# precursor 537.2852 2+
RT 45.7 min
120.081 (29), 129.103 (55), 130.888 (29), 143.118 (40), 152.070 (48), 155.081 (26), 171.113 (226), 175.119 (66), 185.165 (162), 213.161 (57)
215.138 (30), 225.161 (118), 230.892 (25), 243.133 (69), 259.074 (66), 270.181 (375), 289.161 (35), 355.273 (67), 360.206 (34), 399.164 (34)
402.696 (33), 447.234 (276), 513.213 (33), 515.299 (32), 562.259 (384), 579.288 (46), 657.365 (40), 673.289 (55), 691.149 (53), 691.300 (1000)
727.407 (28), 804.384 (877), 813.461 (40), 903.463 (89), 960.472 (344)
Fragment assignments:
y_1+ +R 175.119
y_2+ +N 289.161
y_4+ +SA 447.234
y_5+ +D 562.259
y_6+ +E 691.300
y_7+ +I 804.384
y_7++ 402.696
y_9+ +GV 960.472
b_2+ +LG 171.113
b_3+ +V 270.181
y_6-H2O+ 673.289
a_2+ 143.118
int. VI-CO 185.165
int. VI 213.161
int. IE-CO 215.138
int. IE 243.133
First choice: LGVIEDSANR
Assignment confidence: near certain, 99%
Lower-ranked matches: n/a
Elemental formula: C44H76N14O17 | Error: +4.2 ppm | Protein: Endoplasmin (BV898_01780, A0A1W0X9N6) | Organism: Hypsibius exemplaris | Measured neutral mass: 1072.556 Da | Residues the ladder does not order: S7-A8

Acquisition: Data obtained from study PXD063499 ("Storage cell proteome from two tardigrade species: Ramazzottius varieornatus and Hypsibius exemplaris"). Species listed for the study: Ramazzottius varieornatus and Hypsibius exemplaris. Sample details: material: storage cells; treatment: starved 48 h. Peptides were produced with trypsin as the protease. Fragmentation by HCD; spectra measured on Orbitrap Exploris 480.